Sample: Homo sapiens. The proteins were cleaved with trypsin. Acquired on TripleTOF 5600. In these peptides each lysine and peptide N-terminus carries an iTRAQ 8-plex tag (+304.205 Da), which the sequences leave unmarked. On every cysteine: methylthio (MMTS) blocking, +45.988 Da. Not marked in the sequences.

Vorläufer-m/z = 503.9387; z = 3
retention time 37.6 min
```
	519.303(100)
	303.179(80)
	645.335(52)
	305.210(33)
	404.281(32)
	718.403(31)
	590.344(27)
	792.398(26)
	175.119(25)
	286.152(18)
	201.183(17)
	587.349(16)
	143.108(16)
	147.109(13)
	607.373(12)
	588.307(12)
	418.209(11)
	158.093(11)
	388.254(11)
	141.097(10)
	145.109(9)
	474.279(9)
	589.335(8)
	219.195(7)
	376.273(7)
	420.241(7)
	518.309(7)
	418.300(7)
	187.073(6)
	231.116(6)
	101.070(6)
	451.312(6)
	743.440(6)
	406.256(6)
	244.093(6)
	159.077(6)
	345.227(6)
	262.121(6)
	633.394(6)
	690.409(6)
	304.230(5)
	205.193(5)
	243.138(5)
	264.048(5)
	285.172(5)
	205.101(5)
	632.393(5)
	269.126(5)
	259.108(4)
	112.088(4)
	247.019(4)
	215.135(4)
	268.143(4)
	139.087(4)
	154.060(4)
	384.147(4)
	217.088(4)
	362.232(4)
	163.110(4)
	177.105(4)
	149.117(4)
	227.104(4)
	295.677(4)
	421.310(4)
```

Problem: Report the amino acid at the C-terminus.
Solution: Arginine, symbol R.

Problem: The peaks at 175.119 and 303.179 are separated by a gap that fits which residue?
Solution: Gap: 128.060 | Match: glutamine (Q) | Residue mass: 128.059

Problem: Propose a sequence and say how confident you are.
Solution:
- VDAQFGGIDQR (firm, 99%)

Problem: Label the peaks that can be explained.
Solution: immonium Q 101.070 | immonium R-NH3 112.088 | y(1)-NH3 158.093 | internal DA-CO 159.077 | y(1) 175.119 | internal DA 187.073 | internal DQ 244.093 | y(2)-NH3 286.152 | y(2) 303.179 | intact tag 305.210 | b(1) 404.281 | y(3) 418.209 | b(2) 519.303 | y(5) 588.307 | b(3) 590.344 | y(6) 645.335 | a(4) 690.409 | b(4) 718.403 | y(7) 792.398

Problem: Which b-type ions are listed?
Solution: b1, b2, b3 and b4.

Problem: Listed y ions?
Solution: y1, y2, y3, y5, y6 and y7.

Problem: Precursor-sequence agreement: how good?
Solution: The error is +3.5 ppm relative to the theoretical m/z of 503.9369.

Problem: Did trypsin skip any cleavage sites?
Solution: No missed sites.